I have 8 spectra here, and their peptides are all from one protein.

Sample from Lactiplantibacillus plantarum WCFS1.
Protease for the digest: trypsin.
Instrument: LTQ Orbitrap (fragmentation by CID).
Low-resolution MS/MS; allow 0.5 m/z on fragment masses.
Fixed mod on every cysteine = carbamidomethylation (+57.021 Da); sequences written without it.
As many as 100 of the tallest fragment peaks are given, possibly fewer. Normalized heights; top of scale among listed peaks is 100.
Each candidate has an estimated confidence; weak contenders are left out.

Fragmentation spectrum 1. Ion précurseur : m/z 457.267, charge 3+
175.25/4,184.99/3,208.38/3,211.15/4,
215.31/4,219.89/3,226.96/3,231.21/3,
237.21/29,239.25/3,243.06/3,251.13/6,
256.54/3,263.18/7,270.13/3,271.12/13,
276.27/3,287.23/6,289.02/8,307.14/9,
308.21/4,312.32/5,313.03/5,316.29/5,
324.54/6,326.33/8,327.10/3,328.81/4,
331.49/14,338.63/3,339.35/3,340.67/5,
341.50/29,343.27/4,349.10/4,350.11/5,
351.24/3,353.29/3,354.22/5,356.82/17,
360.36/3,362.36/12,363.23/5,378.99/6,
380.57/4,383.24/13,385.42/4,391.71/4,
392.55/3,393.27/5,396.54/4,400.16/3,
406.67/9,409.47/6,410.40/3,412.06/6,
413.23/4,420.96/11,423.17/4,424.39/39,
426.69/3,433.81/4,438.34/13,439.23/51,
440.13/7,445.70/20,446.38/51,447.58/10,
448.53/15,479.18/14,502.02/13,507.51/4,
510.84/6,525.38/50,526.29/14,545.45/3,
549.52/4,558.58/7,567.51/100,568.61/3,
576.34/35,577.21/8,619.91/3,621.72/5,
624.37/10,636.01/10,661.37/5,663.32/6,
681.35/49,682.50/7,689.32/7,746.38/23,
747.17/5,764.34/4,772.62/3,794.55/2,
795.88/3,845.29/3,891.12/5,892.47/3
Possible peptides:
1. VHLEPIGVYSKK, probability 0.99
Interpreted peaks: 362.36 (y3) | 525.38 (y4) | 624.37 (y5) | 681.35 (y6) | 341.50 (y6^2) | 794.55 (y7) | 446.38 (y8^2) | 567.51 (y10^2) | 636.01 (y11^2) | 424.39 (y11^3) | 237.21 (b2) | 479.18 (b4) | 576.34 (b5) | 289.02 (b5^2) | 689.32 (b6) | 746.38 (b7) | 502.02 (y9-H2O^2) | 526.29 (y4 iso1) | 577.21 (b5 iso1) | 682.50 (y6 iso1)

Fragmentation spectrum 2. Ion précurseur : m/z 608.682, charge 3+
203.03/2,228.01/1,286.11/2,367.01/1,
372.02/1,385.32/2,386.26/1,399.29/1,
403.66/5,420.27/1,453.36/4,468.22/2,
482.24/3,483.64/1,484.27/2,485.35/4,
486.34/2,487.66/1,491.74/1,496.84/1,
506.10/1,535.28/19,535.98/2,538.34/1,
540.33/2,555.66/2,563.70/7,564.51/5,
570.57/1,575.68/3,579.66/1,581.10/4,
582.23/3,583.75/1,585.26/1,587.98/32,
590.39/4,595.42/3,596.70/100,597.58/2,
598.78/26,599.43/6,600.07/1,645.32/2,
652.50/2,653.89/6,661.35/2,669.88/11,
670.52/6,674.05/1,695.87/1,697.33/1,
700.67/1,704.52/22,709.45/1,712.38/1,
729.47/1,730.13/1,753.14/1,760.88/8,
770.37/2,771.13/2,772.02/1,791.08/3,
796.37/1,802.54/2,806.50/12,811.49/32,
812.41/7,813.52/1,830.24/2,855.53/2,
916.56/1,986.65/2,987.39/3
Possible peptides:
1. TTTITVGASSVPHAQILK, probability 0.99
Interpreted peaks: 806.50 (y7) | 453.36 (y8^2) | 540.33 (y10^2) | 704.52 (y14^2) | 760.88 (y15^2) | 811.49 (y16^2) | 595.42 (y12-H2O^2) | 535.28 (y16-H2O^3) | 599.43 (b6-H2O)

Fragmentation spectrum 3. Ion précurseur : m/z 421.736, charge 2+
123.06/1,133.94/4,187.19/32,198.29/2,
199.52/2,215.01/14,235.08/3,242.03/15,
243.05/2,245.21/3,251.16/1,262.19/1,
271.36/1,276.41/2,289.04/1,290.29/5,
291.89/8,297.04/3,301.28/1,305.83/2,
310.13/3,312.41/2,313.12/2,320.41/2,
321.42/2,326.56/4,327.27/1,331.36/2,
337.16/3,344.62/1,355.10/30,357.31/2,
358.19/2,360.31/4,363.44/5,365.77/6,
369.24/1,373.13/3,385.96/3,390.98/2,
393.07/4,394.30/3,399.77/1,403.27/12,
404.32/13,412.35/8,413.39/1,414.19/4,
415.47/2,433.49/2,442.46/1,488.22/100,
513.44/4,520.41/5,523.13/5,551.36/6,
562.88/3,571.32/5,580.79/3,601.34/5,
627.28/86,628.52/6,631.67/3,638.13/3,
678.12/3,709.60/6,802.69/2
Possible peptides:
1. GAILPVSAD, probability 0.99
Interpreted peaks: 133.94 (y1) | 488.22 (y5) | 601.34 (y6) | 242.03 (b3) | 355.10 (b4) | 551.36 (b6) | 373.13 (y4-H2O) | 337.16 (b4-H2O) | 412.35 (p-H2O^2)

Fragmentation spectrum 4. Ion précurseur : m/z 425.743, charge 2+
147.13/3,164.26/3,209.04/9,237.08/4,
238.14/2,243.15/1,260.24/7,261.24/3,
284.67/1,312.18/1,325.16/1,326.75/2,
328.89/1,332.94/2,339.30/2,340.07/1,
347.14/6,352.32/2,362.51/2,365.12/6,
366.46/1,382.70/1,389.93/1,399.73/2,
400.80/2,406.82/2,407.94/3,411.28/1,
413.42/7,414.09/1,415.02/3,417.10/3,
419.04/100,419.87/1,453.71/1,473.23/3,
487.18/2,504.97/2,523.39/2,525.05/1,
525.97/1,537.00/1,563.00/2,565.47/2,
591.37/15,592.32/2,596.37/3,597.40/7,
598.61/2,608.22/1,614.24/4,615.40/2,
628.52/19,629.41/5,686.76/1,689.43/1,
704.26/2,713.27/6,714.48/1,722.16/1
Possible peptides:
1. HVQPELK, probability 0.95
Interpreted peaks: 147.13 (y1) | 260.24 (y2) | 614.24 (y5) | 713.27 (y6) | 237.08 (b2) | 365.12 (b3) | 591.37 (b5) | 704.26 (b6) | 596.37 (y5-H2O) | 597.40 (y5-NH3) | 347.14 (b3-H2O) | 209.04 (a2) | 592.32 (b5 iso1) | 615.40 (y5 iso1)

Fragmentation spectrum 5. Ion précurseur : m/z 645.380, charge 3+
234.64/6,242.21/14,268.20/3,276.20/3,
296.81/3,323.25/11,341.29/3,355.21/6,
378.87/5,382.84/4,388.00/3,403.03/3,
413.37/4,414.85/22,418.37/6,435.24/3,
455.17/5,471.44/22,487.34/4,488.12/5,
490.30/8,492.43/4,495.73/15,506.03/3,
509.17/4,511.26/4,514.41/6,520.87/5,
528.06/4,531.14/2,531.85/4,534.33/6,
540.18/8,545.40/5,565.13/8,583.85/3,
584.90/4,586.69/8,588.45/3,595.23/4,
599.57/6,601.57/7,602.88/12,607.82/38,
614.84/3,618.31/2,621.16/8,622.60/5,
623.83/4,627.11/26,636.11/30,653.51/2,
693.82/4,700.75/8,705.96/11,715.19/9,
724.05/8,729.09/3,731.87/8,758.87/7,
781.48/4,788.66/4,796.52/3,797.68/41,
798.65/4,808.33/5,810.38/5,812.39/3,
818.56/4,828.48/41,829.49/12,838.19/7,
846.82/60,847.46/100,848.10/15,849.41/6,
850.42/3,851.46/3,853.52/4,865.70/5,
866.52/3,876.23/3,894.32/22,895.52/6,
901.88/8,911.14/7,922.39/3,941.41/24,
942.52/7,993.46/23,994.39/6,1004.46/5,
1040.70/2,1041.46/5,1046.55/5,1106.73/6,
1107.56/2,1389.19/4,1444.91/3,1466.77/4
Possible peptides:
1. IKVFQDYVLPNKALASK, probability 0.99
Interpreted peaks: 828.48 (y8) | 414.85 (y8^2) | 941.41 (y9) | 471.44 (y9^2) | 1040.70 (y10) | 520.87 (y10^2) | 724.05 (y13^2) | 797.68 (y14^2) | 847.46 (y15^2) | 565.13 (y15^3) | 911.14 (y16^2) | 607.82 (y16^3) | 242.21 (b2) | 341.29 (b3) | 894.32 (b7) | 993.46 (b8) | 758.87 (b13^2) | 323.25 (b3-H2O) | 829.49 (y8 iso1) | 895.52 (b7 iso1) | 942.52 (y9 iso1) | 994.39 (b8 iso1)

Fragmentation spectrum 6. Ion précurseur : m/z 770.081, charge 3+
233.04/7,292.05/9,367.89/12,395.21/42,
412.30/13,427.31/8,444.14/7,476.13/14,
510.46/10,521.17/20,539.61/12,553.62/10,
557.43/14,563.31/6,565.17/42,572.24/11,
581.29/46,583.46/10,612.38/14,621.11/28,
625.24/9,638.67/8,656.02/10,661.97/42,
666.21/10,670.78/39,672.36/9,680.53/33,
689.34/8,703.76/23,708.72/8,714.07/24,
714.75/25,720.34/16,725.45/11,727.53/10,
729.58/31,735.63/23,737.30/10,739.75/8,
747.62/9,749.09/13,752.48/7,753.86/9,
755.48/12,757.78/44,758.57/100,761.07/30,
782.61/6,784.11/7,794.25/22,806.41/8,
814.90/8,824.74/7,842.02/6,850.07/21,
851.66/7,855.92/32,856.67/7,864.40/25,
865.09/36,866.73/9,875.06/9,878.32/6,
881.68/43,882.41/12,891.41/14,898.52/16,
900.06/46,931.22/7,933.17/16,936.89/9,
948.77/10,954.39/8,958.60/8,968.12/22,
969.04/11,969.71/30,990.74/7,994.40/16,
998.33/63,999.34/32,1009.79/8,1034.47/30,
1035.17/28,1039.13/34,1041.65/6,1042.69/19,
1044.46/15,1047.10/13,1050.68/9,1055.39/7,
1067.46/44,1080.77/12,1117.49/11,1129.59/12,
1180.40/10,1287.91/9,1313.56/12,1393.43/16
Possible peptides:
1. SLKDLKDGATVLVSSNVADYGR, probability 0.99
Interpreted peaks: 395.21 (y3) | 581.29 (y5) | 680.53 (y6) | 794.25 (y7) | 881.68 (y8) | 1067.46 (y10) | 933.17 (y18^2) | 990.74 (y19^2) | 444.14 (b4) | 557.43 (b5) | 565.17 (b11^2) | 670.78 (b13^2) | 714.75 (b14^2) | 757.78 (b15^2) | 814.90 (b16^2) | 900.06 (b18^2) | 1039.13 (b20^2) | 563.31 (y5-H2O) | 427.31 (b4-NH3) | 782.61 (b7-H2O) | 612.38 (b12-H2O^2) | 661.97 (b13-H2O^2) | 749.09 (b15-H2O^2) | 864.40 (b17^2 or y8-NH3)

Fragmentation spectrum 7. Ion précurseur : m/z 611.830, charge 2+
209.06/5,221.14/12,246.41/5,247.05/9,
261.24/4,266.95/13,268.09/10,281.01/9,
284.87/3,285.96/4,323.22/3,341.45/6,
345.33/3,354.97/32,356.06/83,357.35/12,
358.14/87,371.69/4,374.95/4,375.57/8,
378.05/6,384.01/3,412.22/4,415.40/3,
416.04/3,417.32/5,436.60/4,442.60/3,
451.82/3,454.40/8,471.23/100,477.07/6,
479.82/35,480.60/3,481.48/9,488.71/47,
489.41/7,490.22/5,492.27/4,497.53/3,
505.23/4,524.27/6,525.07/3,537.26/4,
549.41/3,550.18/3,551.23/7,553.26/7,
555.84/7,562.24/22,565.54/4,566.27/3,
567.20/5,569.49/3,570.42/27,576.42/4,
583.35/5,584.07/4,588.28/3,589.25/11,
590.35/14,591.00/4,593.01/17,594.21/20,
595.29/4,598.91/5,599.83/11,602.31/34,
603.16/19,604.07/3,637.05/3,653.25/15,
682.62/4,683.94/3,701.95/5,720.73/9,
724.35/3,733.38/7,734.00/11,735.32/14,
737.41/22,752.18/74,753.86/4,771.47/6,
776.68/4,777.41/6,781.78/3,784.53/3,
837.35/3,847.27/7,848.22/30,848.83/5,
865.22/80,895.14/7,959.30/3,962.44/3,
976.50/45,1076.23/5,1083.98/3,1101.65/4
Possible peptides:
1. VFQDYVLPNK, probability 0.99
Interpreted peaks: 261.24 (y2) | 358.14 (y3) | 471.23 (y4) | 570.42 (y5) | 733.38 (y6) | 848.22 (y7) | 976.50 (y8) | 488.71 (y8^2) | 562.24 (y9^2) | 247.05 (b2) | 653.25 (b5) | 752.18 (b6) | 865.22 (b7) | 962.44 (b8) | 735.32 (b6-NH3)

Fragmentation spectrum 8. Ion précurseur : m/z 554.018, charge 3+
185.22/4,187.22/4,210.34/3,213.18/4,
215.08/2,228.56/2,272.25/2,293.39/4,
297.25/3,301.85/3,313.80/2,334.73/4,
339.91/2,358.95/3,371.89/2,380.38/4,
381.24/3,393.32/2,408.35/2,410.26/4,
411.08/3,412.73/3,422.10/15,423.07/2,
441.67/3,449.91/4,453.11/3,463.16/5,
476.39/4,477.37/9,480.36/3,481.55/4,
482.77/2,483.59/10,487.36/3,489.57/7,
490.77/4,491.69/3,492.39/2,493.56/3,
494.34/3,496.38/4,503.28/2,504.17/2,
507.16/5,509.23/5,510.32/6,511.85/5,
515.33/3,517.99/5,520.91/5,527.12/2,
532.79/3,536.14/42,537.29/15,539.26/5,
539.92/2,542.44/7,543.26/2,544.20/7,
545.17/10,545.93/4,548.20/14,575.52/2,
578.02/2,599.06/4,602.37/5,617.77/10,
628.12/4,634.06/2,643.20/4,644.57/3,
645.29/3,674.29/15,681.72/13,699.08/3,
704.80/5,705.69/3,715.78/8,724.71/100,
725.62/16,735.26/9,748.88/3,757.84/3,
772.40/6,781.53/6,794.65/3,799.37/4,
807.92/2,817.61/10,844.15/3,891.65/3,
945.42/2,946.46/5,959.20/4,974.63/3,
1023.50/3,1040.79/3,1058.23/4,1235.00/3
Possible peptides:
1. VLTLFKDAGLITLKK, probability 0.99
Interpreted peaks: 489.57 (y4) | 715.78 (y6) | 617.77 (y11^2) | 674.29 (y12^2) | 724.71 (y13^2) | 483.59 (y13^3) | 817.61 (b7) | 548.20 (p-H2O^3)

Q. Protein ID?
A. Lipoprotein (lp_2350, F9UQQ2).

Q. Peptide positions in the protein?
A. TTTITVGASSVPHAQILK (30-47), HVQPELK (48-54), IKVFQDYVLPNKALASK (62-78), VFQDYVLPNK (64-73), VHLEPIGVYSKK (108-119), SLKDLKDGATVLVSSNVADYGR (122-143), VLTLFKDAGLITLKK (144-158), GAILPVSAD (266-274).

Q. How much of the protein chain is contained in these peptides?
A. 36%, that is 100 of 274 residues.